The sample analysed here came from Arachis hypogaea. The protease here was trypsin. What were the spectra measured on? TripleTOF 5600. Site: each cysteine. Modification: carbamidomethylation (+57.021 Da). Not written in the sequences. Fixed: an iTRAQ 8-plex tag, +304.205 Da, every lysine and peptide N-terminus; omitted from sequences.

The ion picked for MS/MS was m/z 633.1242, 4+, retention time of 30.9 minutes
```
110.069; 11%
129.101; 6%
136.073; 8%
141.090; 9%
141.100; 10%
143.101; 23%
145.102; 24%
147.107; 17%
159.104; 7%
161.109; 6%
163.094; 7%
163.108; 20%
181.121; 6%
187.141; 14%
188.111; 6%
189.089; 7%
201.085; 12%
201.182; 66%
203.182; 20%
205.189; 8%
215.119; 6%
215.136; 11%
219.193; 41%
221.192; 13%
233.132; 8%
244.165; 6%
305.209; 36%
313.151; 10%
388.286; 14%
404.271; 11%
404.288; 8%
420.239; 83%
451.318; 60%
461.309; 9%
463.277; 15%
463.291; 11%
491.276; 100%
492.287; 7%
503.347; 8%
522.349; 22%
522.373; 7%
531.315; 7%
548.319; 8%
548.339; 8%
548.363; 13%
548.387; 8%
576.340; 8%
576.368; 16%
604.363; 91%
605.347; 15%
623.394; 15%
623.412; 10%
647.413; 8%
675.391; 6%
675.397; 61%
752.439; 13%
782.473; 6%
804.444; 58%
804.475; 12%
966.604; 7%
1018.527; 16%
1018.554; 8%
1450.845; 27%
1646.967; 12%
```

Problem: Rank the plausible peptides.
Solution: DALAEVDKITLETAK (confidence 99%)

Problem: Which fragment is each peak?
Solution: 201.085 (int(AE)); 420.239 (b1); 451.318 (y1); 463.277 (a2); 491.276 (b2); 522.349 (y2); 576.368 (a3); 604.363 (b3); 623.394 (y3); 675.397 (b4); 752.439 (y4); 782.473 (b9^2); 804.444 (b5); 1018.527 (b7); 1450.845 (b8); 1646.967 (b10-H2O)

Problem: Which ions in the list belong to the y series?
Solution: y1, y2, y3 and y4.

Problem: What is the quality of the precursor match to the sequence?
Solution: Calculated m/z 633.1280 implies an error of -6.0 ppm.